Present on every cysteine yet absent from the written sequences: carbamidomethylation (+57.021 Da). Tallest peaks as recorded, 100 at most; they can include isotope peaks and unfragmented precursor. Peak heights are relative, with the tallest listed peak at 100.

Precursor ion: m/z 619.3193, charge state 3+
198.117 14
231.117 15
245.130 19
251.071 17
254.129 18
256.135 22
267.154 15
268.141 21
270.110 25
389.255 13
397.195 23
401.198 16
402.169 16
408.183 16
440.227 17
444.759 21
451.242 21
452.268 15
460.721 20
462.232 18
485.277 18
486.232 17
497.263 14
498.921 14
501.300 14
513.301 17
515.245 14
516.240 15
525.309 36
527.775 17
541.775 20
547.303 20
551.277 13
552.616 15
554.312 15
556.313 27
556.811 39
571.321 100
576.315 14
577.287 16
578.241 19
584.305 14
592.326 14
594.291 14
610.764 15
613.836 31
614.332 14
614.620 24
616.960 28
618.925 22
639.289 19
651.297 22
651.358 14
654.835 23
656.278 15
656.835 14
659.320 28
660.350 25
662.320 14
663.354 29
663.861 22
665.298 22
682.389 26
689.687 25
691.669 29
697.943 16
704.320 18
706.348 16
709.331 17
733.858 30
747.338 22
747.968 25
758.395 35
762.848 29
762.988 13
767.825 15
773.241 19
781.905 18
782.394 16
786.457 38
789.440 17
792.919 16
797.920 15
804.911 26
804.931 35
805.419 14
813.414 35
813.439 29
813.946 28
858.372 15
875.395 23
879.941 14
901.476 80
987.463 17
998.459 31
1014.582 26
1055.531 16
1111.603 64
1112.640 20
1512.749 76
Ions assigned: b2 = 231.12 | y8 2+ = 451.24 | y10-H2O 2+ = 547.30 | y10 2+ = 556.31 | y5 = 571.32 | y6-NH3 = 682.39 | y7 = 786.46 | y15-NH3 2+ = 804.91 | y15-NH3 2+ 13C = 805.42 | y15 2+ = 813.44 | y15 2+ 13C = 813.95 | y8 = 901.48 | y10 = 1111.60 | y14 = 1512.75
Sequence: VMLGETNPIDSKPGT(+27.99)IR, probability 35%
Neutral mass: 1854.936 Da

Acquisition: Conditions of this sample: extract: PBS wash with protease inhibitors. Proteins were digested with trypsin. The mass spectrometer used for acquisition was timsTOF Pro.